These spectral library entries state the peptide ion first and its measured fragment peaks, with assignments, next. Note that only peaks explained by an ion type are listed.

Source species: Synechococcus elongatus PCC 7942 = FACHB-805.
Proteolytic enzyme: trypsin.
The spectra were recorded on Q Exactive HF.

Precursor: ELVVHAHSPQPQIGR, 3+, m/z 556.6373
110.07 <78>(immonium H) 112.09 <7>(immonium R-NH3) 158.09 <10>(y1-NH3) 175.12 <33>(y1) 181.11 <11>(int. HA-CO) 198.12 <12>(int. PQ-CO) 209.10 <33>(int. HA) 215.14 <74>(a2)
225.10 <12>(int. HS) 225.12 <10>(b2-H2O) 226.12 <41>(int. PQ) 232.14 <8>(y2) 237.13 <18>(int. VH) 243.13 <34>(b2) 285.67 <8>(y5++) 296.14 <8>(int. AHS)
308.17 <12>(int. VHA) 336.20 <10>(int. VVH) 345.22 <12>(y3) 473.28 <8>(y4) 553.31 <8>(y5-NH3) 560.32 <9>(b5-H2O) 570.34 <100>(y5) 681.37 <10>(y6-NH3)
795.45 <35>(y7) 882.48 <15>(y8) 1019.54 <14>(y9) 1090.58 <10>(y10)
Conf.: 0.99